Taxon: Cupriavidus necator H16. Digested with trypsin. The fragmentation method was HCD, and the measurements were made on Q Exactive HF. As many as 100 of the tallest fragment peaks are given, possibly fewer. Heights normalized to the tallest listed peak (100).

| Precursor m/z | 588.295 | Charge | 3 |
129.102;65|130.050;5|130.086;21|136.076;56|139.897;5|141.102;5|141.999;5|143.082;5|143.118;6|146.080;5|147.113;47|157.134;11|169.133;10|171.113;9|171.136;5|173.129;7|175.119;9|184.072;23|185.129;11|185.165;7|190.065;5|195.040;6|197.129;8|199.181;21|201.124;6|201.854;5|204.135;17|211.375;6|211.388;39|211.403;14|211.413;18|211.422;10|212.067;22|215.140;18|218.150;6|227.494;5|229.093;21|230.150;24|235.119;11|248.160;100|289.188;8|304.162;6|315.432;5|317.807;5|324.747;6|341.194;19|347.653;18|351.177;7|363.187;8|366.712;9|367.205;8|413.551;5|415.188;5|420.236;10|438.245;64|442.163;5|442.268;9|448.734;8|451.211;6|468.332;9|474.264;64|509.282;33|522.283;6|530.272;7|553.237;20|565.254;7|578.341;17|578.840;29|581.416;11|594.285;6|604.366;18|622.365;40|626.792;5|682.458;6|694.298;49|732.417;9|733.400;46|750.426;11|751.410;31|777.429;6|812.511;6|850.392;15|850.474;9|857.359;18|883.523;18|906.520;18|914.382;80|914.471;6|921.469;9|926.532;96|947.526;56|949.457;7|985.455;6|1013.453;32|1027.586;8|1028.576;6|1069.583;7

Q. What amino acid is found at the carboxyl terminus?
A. Lysine (K).

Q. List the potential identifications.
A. RFM(ox)NEYGVQLAPHGK
Probability: 99%

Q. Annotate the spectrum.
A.
m/z 147.113: y1
m/z 204.135: y2
m/z 341.194: y3
m/z 438.245: y4
m/z 509.282: y5
m/z 622.365: y6
m/z 750.426: y7
m/z 906.520: y9
m/z 1069.583: y10
m/z 451.211: b3
m/z 565.254: b4
m/z 694.298: b5
m/z 347.653: b5²⁺
m/z 857.359: b6
m/z 914.382: b7
m/z 1013.453: b8
m/z 129.102: y1-H2O
m/z 130.086: y1-NH3
m/z 420.236: y4-H2O
m/z 733.400: y7-NH3
m/z 367.205: y7-NH3²⁺
m/z 949.457: b8-CH4SO
m/z 985.455: a8
m/z 136.076: imm Y

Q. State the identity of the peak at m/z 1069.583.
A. The ion observed at m/z 1069.583 is y10. It represents the last 10 residues (YGVQLAPHGK), charge 1+.